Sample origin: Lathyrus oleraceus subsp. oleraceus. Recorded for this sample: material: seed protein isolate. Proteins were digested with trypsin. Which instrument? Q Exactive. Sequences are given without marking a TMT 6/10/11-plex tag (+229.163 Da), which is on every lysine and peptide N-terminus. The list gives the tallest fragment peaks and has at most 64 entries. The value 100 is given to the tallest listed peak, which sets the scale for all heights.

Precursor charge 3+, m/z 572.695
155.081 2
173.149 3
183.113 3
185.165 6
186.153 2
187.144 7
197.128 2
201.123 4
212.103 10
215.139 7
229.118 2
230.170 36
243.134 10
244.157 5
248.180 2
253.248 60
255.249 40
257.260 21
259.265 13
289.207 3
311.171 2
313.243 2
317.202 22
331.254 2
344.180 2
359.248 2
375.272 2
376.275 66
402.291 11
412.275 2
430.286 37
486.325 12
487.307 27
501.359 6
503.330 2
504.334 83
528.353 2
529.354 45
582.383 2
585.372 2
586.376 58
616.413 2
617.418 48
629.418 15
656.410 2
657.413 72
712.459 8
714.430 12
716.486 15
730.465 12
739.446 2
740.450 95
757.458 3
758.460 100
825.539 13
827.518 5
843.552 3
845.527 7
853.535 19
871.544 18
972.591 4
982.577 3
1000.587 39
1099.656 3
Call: SIVGATLEVIQK
Match confidence: very high
Modified residues: only the fixed ones | Calculated mass: 1715.0599 Da | Intensity explained: 81% | Cleavages seen: 11 of 11 | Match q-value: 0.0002 | Neutral mass: 1715.063 Da | Stretches of unproven order: none
Labelled peaks: 187.144 = internal TL-CO | 197.128 = internal TL-H2O | 201.123 = internal EV-CO | 215.139 = internal TL | 229.118 = internal EV | 230.170 = whole tag | 243.134 = internal LE | 244.157 = y2-NH3^2 | 289.207 = a1 | 317.202 = b1 | 344.180 = internal TLE | 359.248 = y1-NH3 | 376.275 = y1 | 402.291 = a2 | 412.275 = b2-H2O | 430.286 = b2 | 486.325 = y2-H2O | 487.307 = y2-NH3 | 501.359 = a3 | 504.334 = y2 | 529.354 = b3 | 586.376 = b4 | 617.418 = y3 | 629.418 = a5 | 657.413 = b5 | 716.486 = y4 | 730.465 = a6 | 740.450 = b6-H2O | 758.460 = b6 | 827.518 = y5-H2O | 843.552 = a7 | 845.527 = y5 | 853.535 = b7-H2O | 871.544 = b7 | 972.591 = a8 | 982.577 = b8-H2O | 1000.587 = b8 | 1099.656 = b9